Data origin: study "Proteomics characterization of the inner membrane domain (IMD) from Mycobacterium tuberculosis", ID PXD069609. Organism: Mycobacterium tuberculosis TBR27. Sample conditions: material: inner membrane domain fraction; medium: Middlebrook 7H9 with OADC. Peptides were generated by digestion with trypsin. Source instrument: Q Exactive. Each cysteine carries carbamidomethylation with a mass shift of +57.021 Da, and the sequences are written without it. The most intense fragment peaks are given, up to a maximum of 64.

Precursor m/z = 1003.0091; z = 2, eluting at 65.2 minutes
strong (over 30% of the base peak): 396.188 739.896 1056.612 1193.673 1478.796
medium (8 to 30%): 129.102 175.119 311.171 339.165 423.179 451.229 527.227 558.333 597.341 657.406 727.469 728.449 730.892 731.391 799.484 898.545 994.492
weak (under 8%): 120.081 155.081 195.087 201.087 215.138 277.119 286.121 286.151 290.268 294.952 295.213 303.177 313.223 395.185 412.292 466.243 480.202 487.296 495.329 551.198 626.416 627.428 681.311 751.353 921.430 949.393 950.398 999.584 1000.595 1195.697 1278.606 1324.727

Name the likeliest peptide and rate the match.
(pyro)-QNLGMPGMHGTVAAVAALQR [almost certain]

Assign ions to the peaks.
175.12 = y1+, 303.18 = y2+, 487.30 = y4+, 558.33 = y5+, 657.41 = y6+, 728.45 = y7+, 799.48 = y8+, 898.55 = y9+, 999.58 = y10+, 1056.61 = y11+, 1193.67 = y12+, 597.34 = y12++, 1324.73 = y13+, 1478.80 = y15+, 739.90 = y15++, 339.17 = b3+, 396.19 = b4+, 527.23 = b5+, 681.31 = b7+, 949.39 = b9+, 286.15 = y2-NH3+, 730.89 = y15-H2O++, 731.39 = y15-NH3++, 751.35 = b16-NH3++, 311.17 = a3+, 994.49 = parent-NH3++, 155.08 = int PG, 195.09 = int HG, 286.12 = int GMP, 423.18 = int PGMH, 480.20 = int PGMHG, 950.40 = b9+ isotope, 1000.60 = y10+ isotope

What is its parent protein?
Acetolactate synthase large subunit IlvB1 (ilvB1, P9WG41), residues 285 to 304.

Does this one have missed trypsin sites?
None were missed.

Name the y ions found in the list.
y1, y2, y4, y5, y6, y7, y8, y9, y10, y11, y12, y13 and y15.

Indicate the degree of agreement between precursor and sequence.
The theoretical m/z is 1003.0089, which gives an error of +0.2 ppm.